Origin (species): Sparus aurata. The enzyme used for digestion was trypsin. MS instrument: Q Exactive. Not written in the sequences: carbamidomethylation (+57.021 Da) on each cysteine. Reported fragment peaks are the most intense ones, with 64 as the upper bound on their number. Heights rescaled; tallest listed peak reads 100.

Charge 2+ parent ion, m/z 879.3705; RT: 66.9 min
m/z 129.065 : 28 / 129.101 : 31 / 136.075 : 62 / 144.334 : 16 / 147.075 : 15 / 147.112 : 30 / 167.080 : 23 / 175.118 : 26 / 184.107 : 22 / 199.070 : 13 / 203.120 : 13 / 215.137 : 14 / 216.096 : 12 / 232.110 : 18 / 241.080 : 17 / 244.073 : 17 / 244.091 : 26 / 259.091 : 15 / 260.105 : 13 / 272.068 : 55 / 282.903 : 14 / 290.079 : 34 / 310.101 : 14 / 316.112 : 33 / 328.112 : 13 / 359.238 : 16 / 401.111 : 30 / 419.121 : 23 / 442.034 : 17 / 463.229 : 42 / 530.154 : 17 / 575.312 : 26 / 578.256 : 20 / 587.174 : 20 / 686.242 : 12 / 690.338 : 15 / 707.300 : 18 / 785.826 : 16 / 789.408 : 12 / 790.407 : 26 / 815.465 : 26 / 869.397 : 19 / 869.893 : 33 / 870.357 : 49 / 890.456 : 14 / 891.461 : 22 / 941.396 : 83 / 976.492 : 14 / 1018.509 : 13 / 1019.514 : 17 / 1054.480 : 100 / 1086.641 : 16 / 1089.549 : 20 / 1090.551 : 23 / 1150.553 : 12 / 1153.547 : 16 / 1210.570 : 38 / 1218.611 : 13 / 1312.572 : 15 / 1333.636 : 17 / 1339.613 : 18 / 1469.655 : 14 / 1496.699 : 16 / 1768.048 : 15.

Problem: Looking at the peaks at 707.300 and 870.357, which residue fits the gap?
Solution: The separation is 163.057, consistent with tyrosine (Y) at residue mass 163.063.

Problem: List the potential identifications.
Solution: ECEEGVIAYEDCGVK
Confidence: 0.99
Other possibilities: none

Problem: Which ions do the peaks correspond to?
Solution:
y1-H2O 129.10
immonium Y 136.08
y1 147.11
int(EE-H2O) 241.08
int(EE) 259.09
b2-H2O 272.07
b2 290.08
int(EEG) 316.11
b3-H2O 401.11
b3 419.12
y4 463.23
b4-H2O 530.15
y5 578.26
b5-H2O 587.17
b6-H2O 686.24
y6 707.30
y7 870.36
y8 941.40
y9 1054.48
y10 1153.55
y11 1210.57
y12 1339.61
Another precursor seems to contribute: QMYDQAQTVDTDALR, charge 2, m/z 877.90; its peaks: y1 175.12, b2 260.11, y3 359.24, y5 575.31, y6 690.34, y7 789.41, y8 890.46, y9 1018.51, y10 1089.55